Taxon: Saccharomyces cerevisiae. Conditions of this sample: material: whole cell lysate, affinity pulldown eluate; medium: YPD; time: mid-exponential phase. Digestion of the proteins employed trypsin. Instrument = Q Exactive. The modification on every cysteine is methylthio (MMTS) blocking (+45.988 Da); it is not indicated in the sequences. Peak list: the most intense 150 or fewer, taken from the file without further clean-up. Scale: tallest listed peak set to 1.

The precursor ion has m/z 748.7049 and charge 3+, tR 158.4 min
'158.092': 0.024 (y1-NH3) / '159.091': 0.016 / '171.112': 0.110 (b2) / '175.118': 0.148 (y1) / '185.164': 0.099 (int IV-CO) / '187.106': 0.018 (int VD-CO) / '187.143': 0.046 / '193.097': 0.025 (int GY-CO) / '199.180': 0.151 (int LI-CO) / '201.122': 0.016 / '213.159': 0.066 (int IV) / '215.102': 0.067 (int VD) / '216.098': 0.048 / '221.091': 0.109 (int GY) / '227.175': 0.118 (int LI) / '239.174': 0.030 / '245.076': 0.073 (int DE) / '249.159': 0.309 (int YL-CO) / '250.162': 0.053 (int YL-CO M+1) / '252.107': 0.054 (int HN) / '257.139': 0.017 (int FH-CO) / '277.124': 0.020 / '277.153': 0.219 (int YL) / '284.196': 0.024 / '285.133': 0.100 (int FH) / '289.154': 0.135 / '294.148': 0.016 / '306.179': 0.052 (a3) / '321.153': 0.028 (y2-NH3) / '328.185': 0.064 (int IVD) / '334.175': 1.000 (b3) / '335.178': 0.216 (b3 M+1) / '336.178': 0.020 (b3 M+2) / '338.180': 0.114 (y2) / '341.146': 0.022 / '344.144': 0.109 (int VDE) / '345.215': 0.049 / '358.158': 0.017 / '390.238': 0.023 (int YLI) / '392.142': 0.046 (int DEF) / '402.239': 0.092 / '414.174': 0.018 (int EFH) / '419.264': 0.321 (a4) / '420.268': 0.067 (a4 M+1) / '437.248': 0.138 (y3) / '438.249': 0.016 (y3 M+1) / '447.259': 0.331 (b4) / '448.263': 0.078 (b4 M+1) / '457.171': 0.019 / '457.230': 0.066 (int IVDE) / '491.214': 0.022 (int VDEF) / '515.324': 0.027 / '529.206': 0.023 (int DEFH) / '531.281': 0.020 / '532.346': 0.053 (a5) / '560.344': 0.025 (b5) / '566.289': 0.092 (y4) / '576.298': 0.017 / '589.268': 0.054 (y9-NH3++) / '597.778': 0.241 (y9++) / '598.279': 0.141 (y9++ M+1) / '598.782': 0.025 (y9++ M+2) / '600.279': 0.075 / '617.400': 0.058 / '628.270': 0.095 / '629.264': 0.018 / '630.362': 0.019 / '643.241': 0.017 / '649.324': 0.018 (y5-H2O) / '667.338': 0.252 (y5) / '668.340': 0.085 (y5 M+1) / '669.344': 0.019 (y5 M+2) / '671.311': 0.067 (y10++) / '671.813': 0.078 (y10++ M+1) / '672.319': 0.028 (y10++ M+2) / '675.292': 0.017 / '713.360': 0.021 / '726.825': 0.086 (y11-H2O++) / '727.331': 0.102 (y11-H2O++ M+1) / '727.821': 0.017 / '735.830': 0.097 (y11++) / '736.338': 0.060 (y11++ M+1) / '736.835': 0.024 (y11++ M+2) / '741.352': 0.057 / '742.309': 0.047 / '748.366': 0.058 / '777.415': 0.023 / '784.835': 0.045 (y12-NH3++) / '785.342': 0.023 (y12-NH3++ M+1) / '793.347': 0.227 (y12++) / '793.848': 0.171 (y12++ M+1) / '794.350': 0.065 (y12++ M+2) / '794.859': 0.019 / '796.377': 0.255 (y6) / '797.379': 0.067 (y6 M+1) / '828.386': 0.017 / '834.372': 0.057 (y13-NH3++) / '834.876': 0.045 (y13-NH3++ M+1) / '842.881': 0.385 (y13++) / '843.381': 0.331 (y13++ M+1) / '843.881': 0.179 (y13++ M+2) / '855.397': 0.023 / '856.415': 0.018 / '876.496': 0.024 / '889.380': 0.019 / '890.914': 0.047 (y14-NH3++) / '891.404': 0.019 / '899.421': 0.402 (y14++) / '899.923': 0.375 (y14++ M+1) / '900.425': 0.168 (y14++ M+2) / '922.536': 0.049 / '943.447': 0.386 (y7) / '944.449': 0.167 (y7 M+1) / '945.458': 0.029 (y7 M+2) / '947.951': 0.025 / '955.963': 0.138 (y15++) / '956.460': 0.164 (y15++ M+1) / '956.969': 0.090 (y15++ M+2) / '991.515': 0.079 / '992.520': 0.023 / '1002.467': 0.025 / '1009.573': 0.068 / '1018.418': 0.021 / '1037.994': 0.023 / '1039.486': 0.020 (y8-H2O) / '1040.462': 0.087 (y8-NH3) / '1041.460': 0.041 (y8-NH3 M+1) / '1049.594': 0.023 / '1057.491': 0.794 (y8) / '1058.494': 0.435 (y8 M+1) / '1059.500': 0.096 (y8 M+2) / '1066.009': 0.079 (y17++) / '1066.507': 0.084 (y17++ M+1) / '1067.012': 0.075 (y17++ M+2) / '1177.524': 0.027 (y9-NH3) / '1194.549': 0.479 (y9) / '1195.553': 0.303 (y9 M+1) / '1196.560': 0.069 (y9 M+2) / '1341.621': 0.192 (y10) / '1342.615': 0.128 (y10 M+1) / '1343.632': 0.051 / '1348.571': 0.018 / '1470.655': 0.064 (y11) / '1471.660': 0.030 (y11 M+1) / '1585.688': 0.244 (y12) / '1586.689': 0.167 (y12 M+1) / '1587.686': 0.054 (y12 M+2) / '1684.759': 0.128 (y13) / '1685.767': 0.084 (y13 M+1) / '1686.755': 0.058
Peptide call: LGYLIVDEFHNFETEVYR
Conf.: very strong
Calculated mass: 2243.0899 Da
Matched intensity: 89%
Residues the ladder does not order: none